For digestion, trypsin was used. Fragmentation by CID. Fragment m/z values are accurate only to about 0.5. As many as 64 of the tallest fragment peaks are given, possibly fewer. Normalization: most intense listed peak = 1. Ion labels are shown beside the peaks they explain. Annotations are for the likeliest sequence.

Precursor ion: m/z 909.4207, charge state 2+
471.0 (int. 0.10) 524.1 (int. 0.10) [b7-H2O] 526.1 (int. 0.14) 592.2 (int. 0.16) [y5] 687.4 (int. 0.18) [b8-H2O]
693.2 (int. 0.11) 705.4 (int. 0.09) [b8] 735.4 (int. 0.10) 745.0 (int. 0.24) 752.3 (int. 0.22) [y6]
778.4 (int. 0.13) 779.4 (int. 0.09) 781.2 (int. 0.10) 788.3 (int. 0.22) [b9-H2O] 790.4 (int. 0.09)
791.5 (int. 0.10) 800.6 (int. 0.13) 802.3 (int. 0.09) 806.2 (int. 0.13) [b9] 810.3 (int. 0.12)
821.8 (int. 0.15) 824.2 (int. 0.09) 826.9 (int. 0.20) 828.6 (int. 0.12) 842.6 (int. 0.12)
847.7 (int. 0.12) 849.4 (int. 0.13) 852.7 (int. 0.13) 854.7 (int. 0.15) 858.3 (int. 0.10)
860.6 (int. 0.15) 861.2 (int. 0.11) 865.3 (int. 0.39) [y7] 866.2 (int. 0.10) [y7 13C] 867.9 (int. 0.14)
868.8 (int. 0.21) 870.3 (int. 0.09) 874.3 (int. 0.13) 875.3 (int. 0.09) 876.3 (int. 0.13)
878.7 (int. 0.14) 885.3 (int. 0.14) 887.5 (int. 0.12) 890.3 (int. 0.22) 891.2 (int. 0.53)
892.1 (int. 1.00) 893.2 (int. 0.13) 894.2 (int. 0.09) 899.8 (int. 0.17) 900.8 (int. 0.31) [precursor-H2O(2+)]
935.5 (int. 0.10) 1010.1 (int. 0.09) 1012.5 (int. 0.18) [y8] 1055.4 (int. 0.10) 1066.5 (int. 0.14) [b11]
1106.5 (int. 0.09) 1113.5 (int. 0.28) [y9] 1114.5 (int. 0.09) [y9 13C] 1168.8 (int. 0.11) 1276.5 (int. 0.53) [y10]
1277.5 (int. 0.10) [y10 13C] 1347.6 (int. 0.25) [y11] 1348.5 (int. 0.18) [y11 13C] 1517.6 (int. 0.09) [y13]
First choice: AGATGLAYTFLC(cam)DQDSK (99%)
Mods: carbamidomethylation on C12; Elemental formula: C78H120N20O28S; Calculated monoisotopic mass: 1816.8302 Da; Share of listed intensity explained: 35%; Bond coverage: 8 of 16; Order not shown by the fragments: A1-T4, G5-L6, D13-K17